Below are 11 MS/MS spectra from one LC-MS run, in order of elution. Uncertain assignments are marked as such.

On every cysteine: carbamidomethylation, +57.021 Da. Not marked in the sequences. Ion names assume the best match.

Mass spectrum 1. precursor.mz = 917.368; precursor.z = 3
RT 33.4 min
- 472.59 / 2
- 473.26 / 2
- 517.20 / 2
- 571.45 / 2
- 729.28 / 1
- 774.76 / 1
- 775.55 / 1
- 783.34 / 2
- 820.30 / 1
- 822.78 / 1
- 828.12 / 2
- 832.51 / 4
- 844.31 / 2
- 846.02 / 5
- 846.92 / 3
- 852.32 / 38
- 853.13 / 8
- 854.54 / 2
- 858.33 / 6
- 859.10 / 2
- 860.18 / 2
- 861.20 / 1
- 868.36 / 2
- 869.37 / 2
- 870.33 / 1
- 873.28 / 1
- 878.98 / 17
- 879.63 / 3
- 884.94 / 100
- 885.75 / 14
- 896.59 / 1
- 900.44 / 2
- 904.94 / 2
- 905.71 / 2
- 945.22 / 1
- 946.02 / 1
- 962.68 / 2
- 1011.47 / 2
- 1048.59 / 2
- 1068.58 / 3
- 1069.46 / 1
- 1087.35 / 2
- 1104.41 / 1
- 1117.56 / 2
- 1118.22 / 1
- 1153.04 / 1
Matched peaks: 517.20 (y4+), 832.51 (y14++), 1117.56 (b20++), 904.94 (y16-H3PO4++), 962.68 (y17-H3PO4++), 1068.58 (b20-H3PO4++), 884.94 (parent-H3PO4+++)
Putative peptide: AVEEQGDDQDS[Phospho]EKS[Phospho]KPAGSDGERR - leaning; or AVEEQGDDQDS[Phospho]EKSKPAGS[Phospho]DGERR - doubtful

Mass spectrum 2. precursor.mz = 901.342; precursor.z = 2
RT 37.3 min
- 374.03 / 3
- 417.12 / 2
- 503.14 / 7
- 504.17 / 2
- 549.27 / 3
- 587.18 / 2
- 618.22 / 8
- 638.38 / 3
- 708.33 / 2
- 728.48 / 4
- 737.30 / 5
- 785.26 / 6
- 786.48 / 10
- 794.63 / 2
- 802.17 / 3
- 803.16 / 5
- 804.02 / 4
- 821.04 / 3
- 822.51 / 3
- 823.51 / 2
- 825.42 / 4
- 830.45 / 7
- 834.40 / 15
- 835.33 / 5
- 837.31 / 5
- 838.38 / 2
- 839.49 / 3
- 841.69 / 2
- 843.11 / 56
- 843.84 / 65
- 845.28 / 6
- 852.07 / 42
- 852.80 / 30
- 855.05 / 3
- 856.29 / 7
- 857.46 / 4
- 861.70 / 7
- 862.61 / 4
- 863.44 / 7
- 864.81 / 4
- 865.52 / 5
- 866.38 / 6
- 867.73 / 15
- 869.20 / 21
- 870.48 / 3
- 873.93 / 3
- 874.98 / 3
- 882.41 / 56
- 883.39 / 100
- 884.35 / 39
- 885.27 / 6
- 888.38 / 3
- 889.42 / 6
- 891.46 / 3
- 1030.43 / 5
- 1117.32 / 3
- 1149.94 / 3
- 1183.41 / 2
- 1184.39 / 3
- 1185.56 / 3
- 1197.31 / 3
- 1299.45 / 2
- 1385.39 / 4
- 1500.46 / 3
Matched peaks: 374.03 (y3+ +AQR), 503.14 (y4+ +E), 618.22 (y5+ +D), 1030.43 (y9+), 1197.31 (y10+ +S[Phospho]), 1385.39 (y12+ +ST), 1500.46 (y13+ +D), 786.48 (y14++ +A), 417.12 (b4+), 1184.39 (b11+), 1299.45 (b12+ +D), 587.18 (b6-H2O+), 803.16 (b8-H3PO4+), 883.39 (b8-H2O+ or y8-H2O+), 852.07 (parent-H3PO4++)
Putative peptide: TEADSTS[Phospho]EGPEDEAQR - leaning; or TEADST[Phospho]SEGPEDEAQR - doubtful; or TEADS[Phospho]TSEGPEDEAQR - doubtful

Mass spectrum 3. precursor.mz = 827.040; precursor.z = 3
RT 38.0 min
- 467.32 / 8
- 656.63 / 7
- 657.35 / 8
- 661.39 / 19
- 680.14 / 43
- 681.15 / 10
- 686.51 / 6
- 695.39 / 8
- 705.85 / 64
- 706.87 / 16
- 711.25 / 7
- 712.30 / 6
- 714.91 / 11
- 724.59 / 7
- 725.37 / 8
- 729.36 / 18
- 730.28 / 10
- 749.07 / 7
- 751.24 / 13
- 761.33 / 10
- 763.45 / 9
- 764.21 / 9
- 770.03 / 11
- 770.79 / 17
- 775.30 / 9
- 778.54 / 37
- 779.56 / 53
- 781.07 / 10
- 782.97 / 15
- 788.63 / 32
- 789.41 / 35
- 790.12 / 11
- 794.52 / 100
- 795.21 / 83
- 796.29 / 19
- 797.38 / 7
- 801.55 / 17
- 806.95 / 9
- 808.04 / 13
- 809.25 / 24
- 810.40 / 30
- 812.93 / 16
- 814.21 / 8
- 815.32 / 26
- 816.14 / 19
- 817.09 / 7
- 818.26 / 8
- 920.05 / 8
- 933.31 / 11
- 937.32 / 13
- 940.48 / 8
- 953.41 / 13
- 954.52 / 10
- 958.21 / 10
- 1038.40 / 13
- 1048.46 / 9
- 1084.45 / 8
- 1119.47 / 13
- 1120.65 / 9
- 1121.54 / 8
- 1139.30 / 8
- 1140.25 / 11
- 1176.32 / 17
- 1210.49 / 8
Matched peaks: 933.31 (y8+), 467.32 (y8++), 680.14 (y12++), 920.05 (y17++), 656.63 (y18+++ +E), 1048.46 (y20++ +GA), 1119.47 (y22++ +AA), 1176.32 (y23++ +L), 953.41 (b10+), 711.25 (b8-NH3+), 794.52 (parent-H3PO4+++)
Putative peptide: KLAAGAESPQPASGNS[Phospho]PSEDDRSK - tentative; or KLAAGAESPQPAS[Phospho]GNSPSEDDRSK - doubtful

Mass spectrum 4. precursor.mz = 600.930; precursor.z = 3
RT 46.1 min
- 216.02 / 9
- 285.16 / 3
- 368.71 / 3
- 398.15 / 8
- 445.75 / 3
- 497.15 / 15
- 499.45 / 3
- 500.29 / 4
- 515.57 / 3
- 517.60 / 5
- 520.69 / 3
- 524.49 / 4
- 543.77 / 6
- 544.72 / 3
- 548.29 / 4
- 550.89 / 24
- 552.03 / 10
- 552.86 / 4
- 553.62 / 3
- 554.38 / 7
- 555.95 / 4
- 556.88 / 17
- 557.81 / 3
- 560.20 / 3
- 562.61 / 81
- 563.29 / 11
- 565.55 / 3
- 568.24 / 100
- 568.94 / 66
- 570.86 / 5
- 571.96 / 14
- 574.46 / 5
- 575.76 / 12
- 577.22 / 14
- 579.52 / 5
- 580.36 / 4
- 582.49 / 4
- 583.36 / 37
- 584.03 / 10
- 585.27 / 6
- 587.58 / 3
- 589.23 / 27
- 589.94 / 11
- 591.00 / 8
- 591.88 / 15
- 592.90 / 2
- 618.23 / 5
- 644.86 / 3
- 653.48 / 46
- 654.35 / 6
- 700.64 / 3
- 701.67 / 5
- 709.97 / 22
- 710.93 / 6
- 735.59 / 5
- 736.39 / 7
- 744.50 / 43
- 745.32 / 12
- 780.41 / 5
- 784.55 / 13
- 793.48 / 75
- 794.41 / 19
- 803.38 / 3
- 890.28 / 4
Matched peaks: 500.29 (y4+), 803.38 (y7+ +TSD), 890.28 (y8+ +S), 445.75 (y8++), 653.48 (y12++), 709.97 (y13++ +L), 793.48 (y14++ +S[Phospho]), 571.96 (y15+++ +Q), 216.02 (b2+ +SQ), 744.50 (y14-H3PO4++), 784.55 (y14-H2O++), 285.16 (b3-H3PO4+), 398.15 (b4-H3PO4+), 568.24 (parent-H3PO4+++)
Putative peptide: SQS[Phospho]LTNSLSTSDTSHR - fairly confident

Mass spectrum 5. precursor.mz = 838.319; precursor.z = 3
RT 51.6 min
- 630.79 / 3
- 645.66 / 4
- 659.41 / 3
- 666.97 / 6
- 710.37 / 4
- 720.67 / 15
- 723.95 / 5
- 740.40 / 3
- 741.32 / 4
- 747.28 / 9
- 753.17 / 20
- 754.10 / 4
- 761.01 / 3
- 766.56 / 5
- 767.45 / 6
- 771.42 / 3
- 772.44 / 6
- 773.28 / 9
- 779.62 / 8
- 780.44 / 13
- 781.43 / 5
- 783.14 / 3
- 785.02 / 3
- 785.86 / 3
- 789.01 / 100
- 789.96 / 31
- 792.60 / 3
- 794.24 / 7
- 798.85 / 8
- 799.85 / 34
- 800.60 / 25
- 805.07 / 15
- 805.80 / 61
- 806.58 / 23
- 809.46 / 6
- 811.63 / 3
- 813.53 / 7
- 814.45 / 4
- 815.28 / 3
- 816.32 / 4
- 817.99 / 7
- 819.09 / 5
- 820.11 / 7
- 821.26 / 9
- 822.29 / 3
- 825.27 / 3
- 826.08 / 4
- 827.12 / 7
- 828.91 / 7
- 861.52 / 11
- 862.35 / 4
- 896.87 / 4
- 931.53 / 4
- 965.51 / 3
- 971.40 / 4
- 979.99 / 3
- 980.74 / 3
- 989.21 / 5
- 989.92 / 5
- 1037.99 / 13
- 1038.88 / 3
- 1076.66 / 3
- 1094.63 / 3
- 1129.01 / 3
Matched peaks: 861.52 (y15++), 1037.99 (y18++ +DS[Phospho]A), 805.80 (parent-H3PO4+++)
Putative peptide: ASS[Phospho]IDS[Phospho]ASNTELQTHDMSSDEK - tentative; or AS[Phospho]SIDS[Phospho]ASNTELQTHDMSSDEK - doubtful

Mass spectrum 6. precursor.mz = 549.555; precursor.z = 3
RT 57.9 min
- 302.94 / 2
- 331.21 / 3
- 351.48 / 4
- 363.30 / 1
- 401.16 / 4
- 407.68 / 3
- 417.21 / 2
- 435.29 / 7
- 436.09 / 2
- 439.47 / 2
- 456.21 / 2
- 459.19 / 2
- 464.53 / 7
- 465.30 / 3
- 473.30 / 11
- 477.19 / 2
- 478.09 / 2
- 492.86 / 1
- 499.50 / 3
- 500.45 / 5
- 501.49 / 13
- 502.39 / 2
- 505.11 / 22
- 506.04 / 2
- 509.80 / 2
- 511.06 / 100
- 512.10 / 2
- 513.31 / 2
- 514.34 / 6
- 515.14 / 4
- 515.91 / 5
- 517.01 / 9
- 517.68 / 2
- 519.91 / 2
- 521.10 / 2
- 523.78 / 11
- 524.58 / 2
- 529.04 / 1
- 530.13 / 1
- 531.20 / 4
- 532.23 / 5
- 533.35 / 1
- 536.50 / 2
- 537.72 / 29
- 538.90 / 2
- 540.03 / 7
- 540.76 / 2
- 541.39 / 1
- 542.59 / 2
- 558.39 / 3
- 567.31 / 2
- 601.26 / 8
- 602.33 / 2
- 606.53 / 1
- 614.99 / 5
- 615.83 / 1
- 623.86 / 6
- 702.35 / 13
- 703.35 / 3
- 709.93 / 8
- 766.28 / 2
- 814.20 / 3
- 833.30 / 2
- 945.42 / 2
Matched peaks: 401.16 (y3+ +SS[Phospho]K), 514.34 (y4+ +L), 601.26 (y5+ +S), 702.35 (y6+ +T), 509.80 (y9++ +NAM), 766.28 (y13++), 511.06 (y13+++), 814.20 (b7+), 407.68 (b7++), 945.42 (b8+ +M), 473.30 (b8++), 523.78 (b9++ +T), 623.86 (b11++ +SL), 517.01 (parent-H3PO4+++), 602.33 (y5+ isotope), 703.35 (y6+ isotope)
Putative peptide: DNDHFNAMTSLSS[Phospho]K - tentative; or DNDHFNAMTSLS[Phospho]SK - doubtful

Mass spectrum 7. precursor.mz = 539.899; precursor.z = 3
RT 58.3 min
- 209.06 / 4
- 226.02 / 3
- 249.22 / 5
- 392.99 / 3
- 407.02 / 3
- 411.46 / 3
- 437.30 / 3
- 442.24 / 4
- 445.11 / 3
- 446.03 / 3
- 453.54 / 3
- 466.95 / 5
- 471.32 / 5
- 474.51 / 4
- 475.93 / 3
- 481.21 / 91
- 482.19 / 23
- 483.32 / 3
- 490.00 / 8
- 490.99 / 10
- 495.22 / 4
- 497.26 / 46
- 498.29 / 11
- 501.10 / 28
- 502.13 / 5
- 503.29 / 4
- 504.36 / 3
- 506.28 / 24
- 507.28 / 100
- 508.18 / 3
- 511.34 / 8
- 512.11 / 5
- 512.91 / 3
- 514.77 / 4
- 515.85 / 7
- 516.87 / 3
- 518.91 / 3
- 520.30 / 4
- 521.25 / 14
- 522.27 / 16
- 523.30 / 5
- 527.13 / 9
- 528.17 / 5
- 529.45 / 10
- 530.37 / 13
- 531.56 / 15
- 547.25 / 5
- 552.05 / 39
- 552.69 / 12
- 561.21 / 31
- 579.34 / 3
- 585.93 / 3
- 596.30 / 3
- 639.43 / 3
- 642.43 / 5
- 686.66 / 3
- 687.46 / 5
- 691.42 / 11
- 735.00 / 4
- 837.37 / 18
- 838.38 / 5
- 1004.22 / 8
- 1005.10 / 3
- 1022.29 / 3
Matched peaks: 497.26 (y5+), 596.30 (y6+ +V), 1022.29 (b9+), 561.21 (b10++ +V), 481.21 (y9-H2O++), 837.37 (b8-H3PO4+), 552.05 (b10-H2O++), 507.28 (parent-H3PO4+++), 498.29 (y5+ isotope), 838.38 (b8-H3PO4+ isotope)
Putative peptide: S[Phospho]AAESIS[Phospho]ESVPVGPK - tentative; or SAAES[Phospho]IS[Phospho]ESVPVGPK - doubtful; or S[Phospho]AAESISES[Phospho]VPVGPK - doubtful; or S[Phospho]AAES[Phospho]ISESVPVGPK - doubtful

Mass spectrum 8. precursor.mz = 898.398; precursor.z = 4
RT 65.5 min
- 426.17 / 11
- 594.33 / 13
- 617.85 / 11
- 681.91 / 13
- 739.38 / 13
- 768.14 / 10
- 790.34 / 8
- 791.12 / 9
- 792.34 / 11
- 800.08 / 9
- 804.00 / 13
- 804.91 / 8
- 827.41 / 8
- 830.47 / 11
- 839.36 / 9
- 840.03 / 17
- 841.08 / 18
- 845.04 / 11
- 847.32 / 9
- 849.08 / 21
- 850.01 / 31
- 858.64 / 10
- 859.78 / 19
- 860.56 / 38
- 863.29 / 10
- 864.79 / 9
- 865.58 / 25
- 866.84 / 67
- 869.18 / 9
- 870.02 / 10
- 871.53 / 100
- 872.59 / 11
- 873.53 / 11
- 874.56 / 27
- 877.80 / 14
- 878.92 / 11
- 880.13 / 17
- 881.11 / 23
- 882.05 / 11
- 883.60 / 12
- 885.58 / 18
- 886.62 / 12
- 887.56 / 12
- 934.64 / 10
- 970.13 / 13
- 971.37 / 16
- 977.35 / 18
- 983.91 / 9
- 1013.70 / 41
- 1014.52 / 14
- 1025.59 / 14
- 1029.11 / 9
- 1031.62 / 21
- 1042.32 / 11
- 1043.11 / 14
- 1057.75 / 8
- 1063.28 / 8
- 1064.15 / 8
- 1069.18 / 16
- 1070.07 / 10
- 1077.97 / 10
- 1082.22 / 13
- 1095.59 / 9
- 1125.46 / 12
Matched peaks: 426.17 (y4+), 839.36 (y16++), 970.13 (y18++ +CT), 1013.70 (y19++ +S), 1077.97 (y20++ +E), 790.34 (b7+), 1057.75 (b19++), 792.34 (y8-H3PO4+), 860.56 (b8-NH3+)
Putative peptide: AQSVLYQSDLDESESCTAEDGATSRPLSS[Phospho]PPGR - leaning; or AQSVLYQSDLDESESCTAEDGATSRPLS[Phospho]SPPGR - doubtful

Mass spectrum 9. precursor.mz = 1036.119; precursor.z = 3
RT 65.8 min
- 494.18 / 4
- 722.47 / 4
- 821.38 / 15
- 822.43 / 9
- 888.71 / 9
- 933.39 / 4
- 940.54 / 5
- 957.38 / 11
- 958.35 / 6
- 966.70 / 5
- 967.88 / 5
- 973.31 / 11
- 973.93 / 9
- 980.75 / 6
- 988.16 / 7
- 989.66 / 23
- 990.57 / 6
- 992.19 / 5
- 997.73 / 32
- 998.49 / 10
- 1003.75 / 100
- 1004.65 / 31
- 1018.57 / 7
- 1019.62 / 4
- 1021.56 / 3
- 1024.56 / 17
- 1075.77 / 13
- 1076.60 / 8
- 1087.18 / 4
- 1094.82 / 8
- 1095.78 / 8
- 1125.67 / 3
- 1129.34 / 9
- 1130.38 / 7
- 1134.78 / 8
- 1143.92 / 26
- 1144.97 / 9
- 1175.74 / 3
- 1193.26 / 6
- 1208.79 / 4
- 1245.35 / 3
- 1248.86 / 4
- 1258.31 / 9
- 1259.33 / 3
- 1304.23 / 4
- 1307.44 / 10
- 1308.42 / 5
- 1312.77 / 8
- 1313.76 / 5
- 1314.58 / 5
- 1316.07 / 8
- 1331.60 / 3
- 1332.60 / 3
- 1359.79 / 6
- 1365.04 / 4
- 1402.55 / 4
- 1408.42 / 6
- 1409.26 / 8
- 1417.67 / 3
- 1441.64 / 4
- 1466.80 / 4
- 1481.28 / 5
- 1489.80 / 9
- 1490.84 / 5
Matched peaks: 957.38 (y8+), 1129.34 (y10+ +GD), 1331.60 (y12+ +SD), 1402.55 (y13+ +A), 1193.26 (y23++), 1307.44 (y25++ +VE), 1489.80 (y28++ +YSD), 494.18 (b4+), 722.47 (b6+ +VE), 821.38 (b7+ +V), 1175.74 (b11+), 888.71 (b17++), 1075.77 (b21++), 1466.80 (b28++), 1208.79 (y24-H3PO4++), 1312.77 (b26-H3PO4++), 1417.67 (b28-H3PO4++), 989.66 (b19++ or b9+), 1134.78 (y22-H2O++ or y22-NH3++), 1143.92 (y22++ or y23-H3PO4++), 1003.75 (parent-H3PO4+++), 822.43 (b7+ isotope), 958.35 (y8+ isotope), 1130.38 (y10+ isotope), 1332.60 (y12+ isotope)
Putative peptide: KYSDVEVPASVTGHSFASDGDSGTCS[Phospho]PLR - leaning; or KYSDVEVPASVTGHSFASDGDS[Phospho]GTCSPLR - doubtful; or KYSDVEVPASVTGHSFASDGDSGT[Phospho]CSPLR - doubtful

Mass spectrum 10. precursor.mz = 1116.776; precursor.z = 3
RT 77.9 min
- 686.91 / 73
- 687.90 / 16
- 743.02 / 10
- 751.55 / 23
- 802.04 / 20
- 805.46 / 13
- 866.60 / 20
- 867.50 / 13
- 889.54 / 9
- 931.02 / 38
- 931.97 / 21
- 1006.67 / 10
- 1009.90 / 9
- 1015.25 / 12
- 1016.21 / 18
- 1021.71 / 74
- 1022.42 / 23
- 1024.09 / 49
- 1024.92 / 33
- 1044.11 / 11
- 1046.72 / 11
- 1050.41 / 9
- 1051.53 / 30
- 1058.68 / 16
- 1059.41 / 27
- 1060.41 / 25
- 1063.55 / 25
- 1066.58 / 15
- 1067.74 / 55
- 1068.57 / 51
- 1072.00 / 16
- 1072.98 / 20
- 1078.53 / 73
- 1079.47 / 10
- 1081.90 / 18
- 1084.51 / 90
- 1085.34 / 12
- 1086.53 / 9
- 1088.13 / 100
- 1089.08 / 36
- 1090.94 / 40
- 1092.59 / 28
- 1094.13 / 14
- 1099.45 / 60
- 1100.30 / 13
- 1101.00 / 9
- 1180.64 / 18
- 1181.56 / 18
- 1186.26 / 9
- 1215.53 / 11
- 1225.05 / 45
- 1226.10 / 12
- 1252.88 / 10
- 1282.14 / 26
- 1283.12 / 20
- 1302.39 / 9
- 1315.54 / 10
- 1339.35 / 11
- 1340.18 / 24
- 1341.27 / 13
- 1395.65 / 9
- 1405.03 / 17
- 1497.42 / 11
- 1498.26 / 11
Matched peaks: 686.91 (y12++), 751.55 (y13++ +E), 802.04 (y14++ +T), 866.60 (y15++ +E), 931.02 (y16++ +E), 1024.09 (y17++ +W), 1059.41 (y18++ +A), 1088.13 (y19++ +G), 1282.14 (y22++ +DSW), 1497.42 (y25++ +WED), 1302.39 (b11+), 1066.58 (b18-H3PO4++), 1084.51 (parent-H3PO4+++)
Putative peptide: TSS[Phospho]WEDDSWGAWEETEPREPEEEGNTSK - doubtful; or TS[Phospho]SWEDDSWGAWEETEPREPEEEGNTSK - doubtful; or T[Phospho]SSWEDDSWGAWEETEPREPEEEGNTSK - doubtful

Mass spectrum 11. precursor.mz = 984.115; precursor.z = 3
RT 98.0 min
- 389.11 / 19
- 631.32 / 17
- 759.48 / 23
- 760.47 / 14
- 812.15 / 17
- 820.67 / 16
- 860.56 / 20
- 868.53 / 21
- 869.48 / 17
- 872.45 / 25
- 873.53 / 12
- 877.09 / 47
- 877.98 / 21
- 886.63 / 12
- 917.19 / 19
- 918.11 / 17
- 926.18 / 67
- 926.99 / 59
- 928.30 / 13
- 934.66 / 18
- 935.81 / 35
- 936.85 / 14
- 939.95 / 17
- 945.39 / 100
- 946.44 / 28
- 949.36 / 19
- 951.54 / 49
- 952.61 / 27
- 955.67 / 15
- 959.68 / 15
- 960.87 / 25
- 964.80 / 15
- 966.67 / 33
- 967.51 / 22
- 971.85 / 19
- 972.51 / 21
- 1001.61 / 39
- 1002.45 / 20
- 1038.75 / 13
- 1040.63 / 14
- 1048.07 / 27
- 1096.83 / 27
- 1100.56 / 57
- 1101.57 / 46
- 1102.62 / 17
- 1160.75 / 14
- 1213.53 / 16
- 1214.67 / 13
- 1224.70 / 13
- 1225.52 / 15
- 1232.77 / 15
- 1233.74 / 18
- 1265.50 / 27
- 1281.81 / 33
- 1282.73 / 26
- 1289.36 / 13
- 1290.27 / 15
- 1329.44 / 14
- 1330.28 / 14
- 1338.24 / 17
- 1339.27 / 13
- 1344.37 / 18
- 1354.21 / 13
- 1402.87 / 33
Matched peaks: 389.11 (y3+ +LEK), 631.32 (y5+ +EL), 759.48 (y6+ +Q), 872.45 (y7+ +L), 1001.61 (y8+ +E), 1100.56 (y9+ +V), 1213.53 (y10+ +I), 926.18 (b16++), 1096.83 (b19++ +VEL), 1160.75 (b20++ +Q), 1281.81 (b22++ +EL), 1338.24 (b23++ +L), 1402.87 (b24++ +E), 820.67 (b15-H3PO4++), 860.56 (b15-H2O++), 877.09 (b16-H3PO4++), 966.67 (b17-H2O++), 1232.77 (b22-H3PO4++), 1289.36 (b23-H3PO4++ or b11-NH3+), 951.54 (parent-H3PO4+++), 760.47 (y6+ isotope), 873.53 (y7+ isotope), 1002.45 (y8+ isotope), 1101.57 (y9+ isotope), 1214.67 (y10+ isotope)
Putative peptide: RLSNGS[Phospho]IDS[Phospho]TDDTSQIVELQELLEK - doubtful; or RLS[Phospho]NGSIDS[Phospho]TDDTSQIVELQELLEK - doubtful; or RLSNGS[Phospho]IDSTDDTS[Phospho]QIVELQELLEK - doubtful; or RLSNGSIDS[Phospho]TDDTS[Phospho]QIVELQELLEK - doubtful

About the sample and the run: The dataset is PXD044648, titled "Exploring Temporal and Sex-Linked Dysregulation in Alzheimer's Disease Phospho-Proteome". Sample source (organism): Mus musculus. The protease here was trypsin. The peptide ions were fragmented by CID; the mass spectrometer was LTQ Orbitrap Elite. MS2 resolution: low (0.5 m/z tolerance).